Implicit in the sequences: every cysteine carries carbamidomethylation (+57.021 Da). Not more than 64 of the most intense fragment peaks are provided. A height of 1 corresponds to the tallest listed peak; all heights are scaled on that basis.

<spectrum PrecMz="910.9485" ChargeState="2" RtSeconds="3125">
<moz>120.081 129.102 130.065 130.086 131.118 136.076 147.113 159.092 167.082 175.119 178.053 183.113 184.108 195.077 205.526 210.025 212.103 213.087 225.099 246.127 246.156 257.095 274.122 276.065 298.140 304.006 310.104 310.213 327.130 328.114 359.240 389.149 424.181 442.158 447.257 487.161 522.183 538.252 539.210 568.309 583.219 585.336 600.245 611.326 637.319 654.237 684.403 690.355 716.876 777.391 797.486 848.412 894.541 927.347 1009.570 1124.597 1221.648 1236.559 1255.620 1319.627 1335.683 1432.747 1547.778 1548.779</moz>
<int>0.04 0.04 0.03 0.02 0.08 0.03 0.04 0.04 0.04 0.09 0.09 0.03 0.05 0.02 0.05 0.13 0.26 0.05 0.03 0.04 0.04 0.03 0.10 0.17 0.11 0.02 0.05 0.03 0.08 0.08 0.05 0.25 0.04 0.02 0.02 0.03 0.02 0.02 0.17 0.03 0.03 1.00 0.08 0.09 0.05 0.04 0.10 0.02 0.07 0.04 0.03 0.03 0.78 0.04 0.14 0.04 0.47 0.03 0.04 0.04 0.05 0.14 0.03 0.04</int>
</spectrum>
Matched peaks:
175.119 → y1+
184.108 → int(PN-CO)
212.103 → int(PN)
213.087 → int(DP)
246.127 → a2+
246.156 → y2+
274.122 → b2+
276.065 → int(CD)
310.213 → int(PLV)
327.130 → int(DPN)
328.114 → int(PDD)
359.240 → y3+
389.149 → b3+
424.181 → int(DPNP)
442.158 → int(NPDD)
487.161 → int(CDPN)
538.252 → int(PDDPL)
539.210 → int(PNPDD)
568.309 → y5-NH3+
583.219 → b5-NH3+
585.336 → y5+
600.245 → b5+
611.326 → y11++
637.319 → int(PDDPLV)
684.403 → y6+
716.876 → y13++
797.486 → y7+
894.541 → y8+
927.347 → b8+
1009.570 → y9+
1124.597 → y10+
1221.648 → y11+
1236.559 → b11+
1335.683 → y12+
1432.747 → y13+
1547.778 → y14+
1548.779 → y14+ isotope
Interpretation: LCDPNPDDPLVPEIAR
Probability correct: 99%
Lower-ranked matches: none
Formula: C78H125N21O27S; Calculated monoisotopic mass: 1819.8774 Da; Precursor mass error: +2.7 ppm; Matched intensity: 80%; Specificity: one end was not made by the enzyme; Residues the ladder does not order: L1-C2, P12-E13

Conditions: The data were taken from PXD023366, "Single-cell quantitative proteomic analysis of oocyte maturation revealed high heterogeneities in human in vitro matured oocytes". The sample was taken from Homo sapiens. Experimental condition: material: oocyte (single cell); time: germinal vesicle stage; treatment: none (immature). Peptides were generated by digestion with trypsin. How were the spectra acquired? On Q Exactive HF, using HCD.